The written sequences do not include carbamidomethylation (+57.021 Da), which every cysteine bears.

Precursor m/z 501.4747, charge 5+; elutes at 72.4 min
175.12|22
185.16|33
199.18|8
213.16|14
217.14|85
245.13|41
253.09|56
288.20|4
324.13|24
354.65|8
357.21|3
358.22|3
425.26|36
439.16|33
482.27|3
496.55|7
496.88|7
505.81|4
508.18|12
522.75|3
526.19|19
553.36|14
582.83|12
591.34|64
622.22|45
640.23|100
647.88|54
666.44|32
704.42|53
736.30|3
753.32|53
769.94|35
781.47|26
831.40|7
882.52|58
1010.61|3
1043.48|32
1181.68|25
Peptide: DHADSNIVIMLIGNKTDLKHLR (99%)
Mods: none
Mass error: -0.2 ppm
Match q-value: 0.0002
Neutral mass: 2502.337 Da
Assigned peaks:
175.12|22 = y1
185.16|33 = int. IV-CO
199.18|8 = none
213.16|14 = int. IV
217.14|85 = int. IM-CO
245.13|41 = int. IM
253.09|56 = b2
288.20|4 = y2
324.13|24 = b3
354.65|8 = none
357.21|3 = int. DLK
358.22|3 = int. IML
425.26|36 = y3
439.16|33 = b4
482.27|3 = none
496.55|7 = none
496.88|7 = none
505.81|4 = y8++
508.18|12 = b5-H2O
522.75|3 = none
526.19|19 = b5
553.36|14 = y4
582.83|12 = y10-NH3++
591.34|64 = y10++
622.22|45 = b6-H2O
640.23|100 = b6
647.88|54 = y11++
666.44|32 = y5
704.42|53 = y12++
736.30|3 = none
753.32|53 = b7
769.94|35 = y13++
781.47|26 = y6
831.40|7 = none
882.52|58 = y7
1010.61|3 = y8
1043.48|32 = none
1181.68|25 = y10

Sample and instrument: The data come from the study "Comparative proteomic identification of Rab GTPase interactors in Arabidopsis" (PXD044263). Material from Arabidopsis thaliana was analysed. Sample details: strain: Col-0; material: roots; treatment: naphthyl acetic acid; dose: 5 µM; time: 3 days after treatment (17 days growth); medium: 0.3x Murashige and Skoog, 1% sucrose, liquid; extract: anti-GFP co-immunoprecipitation of crosslinked microsomes. Proteolytic enzyme: trypsin. The measurements were made on Q Exactive.